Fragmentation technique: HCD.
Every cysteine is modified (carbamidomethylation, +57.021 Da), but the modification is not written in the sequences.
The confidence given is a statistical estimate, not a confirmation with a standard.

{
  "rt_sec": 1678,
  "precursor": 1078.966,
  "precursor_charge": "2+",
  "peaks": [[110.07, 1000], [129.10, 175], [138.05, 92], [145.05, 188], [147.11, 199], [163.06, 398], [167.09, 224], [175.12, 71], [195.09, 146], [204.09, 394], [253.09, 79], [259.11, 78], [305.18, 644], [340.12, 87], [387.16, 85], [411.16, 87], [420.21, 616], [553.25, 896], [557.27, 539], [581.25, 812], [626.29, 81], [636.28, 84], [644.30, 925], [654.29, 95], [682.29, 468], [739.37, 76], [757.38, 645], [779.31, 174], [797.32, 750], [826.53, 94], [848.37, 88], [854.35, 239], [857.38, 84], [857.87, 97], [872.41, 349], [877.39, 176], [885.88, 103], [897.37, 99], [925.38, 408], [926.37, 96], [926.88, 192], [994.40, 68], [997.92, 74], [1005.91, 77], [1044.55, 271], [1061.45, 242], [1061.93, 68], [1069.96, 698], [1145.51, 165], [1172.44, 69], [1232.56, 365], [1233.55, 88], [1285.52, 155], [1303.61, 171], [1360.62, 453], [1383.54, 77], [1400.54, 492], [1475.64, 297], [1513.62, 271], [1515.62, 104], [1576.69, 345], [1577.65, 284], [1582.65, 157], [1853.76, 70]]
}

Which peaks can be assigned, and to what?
[(147.11, "y1 +K"), (305.18, "y3 +GT"), (420.21, "y4 +D"), (557.27, "y5 +H"), (644.30, "y6 +S"), (757.38, "y7 +I"), (872.41, "y8 +D"), (1145.51, "y10 +CI"), (1232.56, "y11 +S"), (1303.61, "y12 +A"), (1360.62, "y13 +G"), (1475.64, "y14 +D"), (1576.69, "y15 +T"), (857.38, "y16^2 +H"), (885.88, "y17^2 +G"), (259.11, "b2 +[-17.0265]-QF"), (387.16, "b3 +Q"), (581.25, "b5 +GH"), (682.29, "b6 +T"), (797.32, "b7 +D"), (854.35, "b8 +G"), (925.38, "b9 +A"), (1172.44, "b11 +SC"), (1285.52, "b12 +I"), (1400.54, "b13 +D"), (1513.62, "b14 +I"), (926.88, "b17^2 +SHD"), (1005.91, "b19^2 +GT"), (129.10, "y1-H2O"), (626.29, "y6-H2O"), (739.37, "y7-H2O"), (848.37, "y16-H2O^2"), (779.31, "b7-H2O"), (994.40, "b10-H2O"), (1383.54, "b13-NH3"), (1582.65, "b15-H2O"), (553.25, "a5"), (654.29, "a6"), (1069.96, "p-H2O^2"), (167.09, "internal GH-CO"), (195.09, "internal GH"), (253.09, "internal HD"), (340.12, "internal SHD"), (411.16, "internal GHTD"), (110.07, "Imm-H"), (857.87, "y16^2 iso1")]

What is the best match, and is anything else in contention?
[-17.0265]-QFQGHTDGASCIDISHDGTK
Match probability: 99%